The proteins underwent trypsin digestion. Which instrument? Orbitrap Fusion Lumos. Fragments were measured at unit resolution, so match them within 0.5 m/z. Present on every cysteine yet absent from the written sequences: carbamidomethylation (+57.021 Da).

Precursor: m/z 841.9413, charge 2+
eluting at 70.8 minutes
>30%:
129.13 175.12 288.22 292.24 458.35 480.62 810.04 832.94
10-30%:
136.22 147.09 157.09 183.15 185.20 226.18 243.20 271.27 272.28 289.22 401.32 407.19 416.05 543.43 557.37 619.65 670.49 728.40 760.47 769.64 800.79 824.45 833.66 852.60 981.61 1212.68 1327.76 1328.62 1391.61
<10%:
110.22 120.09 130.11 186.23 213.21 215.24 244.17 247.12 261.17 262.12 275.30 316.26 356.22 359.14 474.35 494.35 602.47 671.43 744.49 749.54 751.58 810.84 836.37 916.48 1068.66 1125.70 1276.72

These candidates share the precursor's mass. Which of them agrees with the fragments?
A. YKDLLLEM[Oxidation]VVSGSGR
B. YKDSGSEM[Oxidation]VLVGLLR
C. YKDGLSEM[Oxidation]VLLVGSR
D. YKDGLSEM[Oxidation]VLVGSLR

B, sequence YKDSGSEM[Oxidation]VLVGLLR. Match counts for b and y ions: 6 for A, 14 for B, 7 for C and 7 for D.

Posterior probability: 99%
Fragment ions: 157.09 [y1-H2O+]; 175.12 [y1+]; 271.27 [y2-NH3+]; 275.30 [b2-NH3+]; 288.22 [y2+]; 292.24 [b2+]; 401.32 [y3+]; 407.19 [b3+]; 458.35 [y4+]; 494.35 [b4+]; 557.37 [y5+]; 670.49 [y6+]; 671.43 [y6+ isotope]; 760.47 [y14++]; 769.64 [y7+]; 832.94 [parent-H2O++]; 916.48 [y8+]; 1276.72 [y12+]; 1391.61 [y13+]